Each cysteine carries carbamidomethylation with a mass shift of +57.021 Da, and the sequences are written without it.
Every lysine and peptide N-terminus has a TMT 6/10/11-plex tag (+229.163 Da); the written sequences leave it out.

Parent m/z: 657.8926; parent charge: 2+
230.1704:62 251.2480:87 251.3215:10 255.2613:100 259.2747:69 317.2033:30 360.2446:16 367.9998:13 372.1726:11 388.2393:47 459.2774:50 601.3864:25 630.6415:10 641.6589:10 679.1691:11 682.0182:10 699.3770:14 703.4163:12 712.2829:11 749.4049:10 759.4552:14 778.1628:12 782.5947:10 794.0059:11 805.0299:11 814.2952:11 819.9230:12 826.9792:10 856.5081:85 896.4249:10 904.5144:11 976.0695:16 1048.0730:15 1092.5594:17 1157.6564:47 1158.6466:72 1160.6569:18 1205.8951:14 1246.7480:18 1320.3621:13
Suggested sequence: SAAPTGPAGK (very high, 98%)
Formula: C52[13C]8H101N13[15N]2O17 | Monoisotopic mass: 1313.7709 Da | Bonds covered: 5 of 9 | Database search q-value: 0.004 | From protein: Hydrocephalus-inducing protein (MGAL_10B001985, A0A8B6ER63) | Species: Mytilus galloprovincialis | Observed mass: 1313.771 Da | Residues the ladder does not order: T5-G6, P7-K10
Assignments:
230.1704 62 tag ion
251.2480 87 unassigned
251.3215 10 unassigned
255.2613 100 unassigned
259.2747 69 unassigned
317.2033 30 b(1)
360.2446 16 a(2)
367.9998 13 unassigned
372.1726 11 unassigned
388.2393 47 b(2)
459.2774 50 b(3)
601.3864 25 y(4)
630.6415 10 unassigned
641.6589 10 unassigned
679.1691 11 unassigned
682.0182 10 unassigned
699.3770 14 unassigned
703.4163 12 unassigned
712.2829 11 unassigned
749.4049 10 unassigned
759.4552 14 y(6)
778.1628 12 unassigned
782.5947 10 unassigned
794.0059 11 unassigned
805.0299 11 unassigned
814.2952 11 unassigned
819.9230 12 unassigned
826.9792 10 unassigned
856.5081 85 y(7)
896.4249 10 unassigned
904.5144 11 unassigned
976.0695 16 unassigned
1048.0730 15 unassigned
1092.5594 17 unassigned
1157.6564 47 unassigned
1158.6466 72 unassigned
1160.6569 18 unassigned
1205.8951 14 unassigned
1246.7480 18 unassigned
1320.3621 13 unassigned

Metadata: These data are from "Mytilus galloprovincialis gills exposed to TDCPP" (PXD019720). The sample derives from Mytilus galloprovincialis. Sample conditions: run type: fraction series; material: gills; mixed conditions: control, solvent control (acetone) and TDCPP 10 µg/L at 7 and 28 days; extract: high pH reversed-phase peptide fraction; fraction: fraction 5. Digestion enzyme: trypsin. What were the spectra measured on? LTQ Orbitrap Elite.